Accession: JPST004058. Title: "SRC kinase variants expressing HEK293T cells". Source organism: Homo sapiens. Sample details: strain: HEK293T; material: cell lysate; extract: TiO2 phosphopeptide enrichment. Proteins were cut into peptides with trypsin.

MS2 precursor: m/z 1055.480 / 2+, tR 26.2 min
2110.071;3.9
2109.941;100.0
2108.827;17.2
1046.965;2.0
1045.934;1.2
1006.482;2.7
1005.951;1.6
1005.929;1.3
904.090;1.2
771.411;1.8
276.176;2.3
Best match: GPTSTSIDNIDGT[+79.9663]PVRDER, very low, 25% / GPTS[+79.9663]TSIDNIDGTPVRDER, very low, 10% / GPTSTS[+79.9663]IDNIDGTPVRDER, very low, 10% / GPT[+79.9663]STSIDNIDGTPVRDER, very low, 5% / other, low, 50%
The doubt is over which residue is modified.
Observed mass: 2108.945 Da
Identified fragments (best match):
771.411  y6
1006.482  parent-H3PO4^2
1046.965  parent-NH3^2
2109.941  parent